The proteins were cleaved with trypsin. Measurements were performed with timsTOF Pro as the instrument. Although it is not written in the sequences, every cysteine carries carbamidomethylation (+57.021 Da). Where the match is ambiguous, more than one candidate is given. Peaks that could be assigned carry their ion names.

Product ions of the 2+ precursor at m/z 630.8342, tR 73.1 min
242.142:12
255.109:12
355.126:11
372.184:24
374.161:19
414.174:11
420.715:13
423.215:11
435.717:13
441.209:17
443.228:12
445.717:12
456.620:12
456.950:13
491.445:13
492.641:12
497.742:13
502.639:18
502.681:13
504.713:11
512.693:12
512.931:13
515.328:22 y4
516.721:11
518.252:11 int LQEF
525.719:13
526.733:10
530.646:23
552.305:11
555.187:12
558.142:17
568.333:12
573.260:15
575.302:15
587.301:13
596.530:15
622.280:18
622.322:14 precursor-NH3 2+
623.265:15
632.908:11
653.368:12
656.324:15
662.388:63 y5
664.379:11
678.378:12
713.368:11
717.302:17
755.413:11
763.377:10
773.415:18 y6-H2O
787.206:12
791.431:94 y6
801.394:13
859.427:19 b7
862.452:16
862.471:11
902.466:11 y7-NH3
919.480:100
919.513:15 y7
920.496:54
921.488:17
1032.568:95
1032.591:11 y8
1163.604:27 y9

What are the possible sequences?
PMLQEFIINR
Est. probability: 0.99

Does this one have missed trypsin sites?
Missed cleavages: none.

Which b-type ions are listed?
b7.

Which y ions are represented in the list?
y4, y5, y6, y7, y8 and y9.

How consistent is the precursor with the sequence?
theoretical_mz=630.8421; error=-12.5 ppm.